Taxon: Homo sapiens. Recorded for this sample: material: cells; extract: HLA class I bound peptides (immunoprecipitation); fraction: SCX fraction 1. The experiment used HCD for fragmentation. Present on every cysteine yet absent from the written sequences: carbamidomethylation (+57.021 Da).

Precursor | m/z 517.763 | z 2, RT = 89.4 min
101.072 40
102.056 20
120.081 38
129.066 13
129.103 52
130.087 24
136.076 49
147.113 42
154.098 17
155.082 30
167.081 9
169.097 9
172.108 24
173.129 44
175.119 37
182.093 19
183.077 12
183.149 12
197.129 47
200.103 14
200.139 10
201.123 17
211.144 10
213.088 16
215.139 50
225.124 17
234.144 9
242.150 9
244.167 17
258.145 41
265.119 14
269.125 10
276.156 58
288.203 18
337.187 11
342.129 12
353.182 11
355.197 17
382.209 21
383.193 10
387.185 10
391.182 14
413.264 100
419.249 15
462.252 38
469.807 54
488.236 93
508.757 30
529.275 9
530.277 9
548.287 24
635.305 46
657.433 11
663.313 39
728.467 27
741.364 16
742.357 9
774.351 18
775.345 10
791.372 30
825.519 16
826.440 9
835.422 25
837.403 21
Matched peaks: 147.113 is y1, 276.156 is y2, 391.182 is y3, 488.236 is y4, 635.305 is y5, 835.422 is y7, 200.103 is b2, 129.103 is y1-H2O, 130.087 is y1-NH3, 258.145 is y2-H2O, 182.093 is b2-H2O, 183.077 is b2-NH3, 269.125 is b3-H2O, 382.209 is b4-H2O, 383.193 is b4-NH3, 529.275 is b5-H2O, 741.364 is b7-H2O, 101.072 is a1, 172.108 is a2, 508.757 is prec-H2O^2+, 342.129 is int. PDE, 102.056 is immonium E, 120.081 is immonium F
ID: QASLFPDEK
P(correct): 99%
Elemental formula: C46H71N11O16; Calculated monoisotopic mass: 1033.5080 Da; Backbone bonds with an ion: 6 of 8; Species: Homo sapiens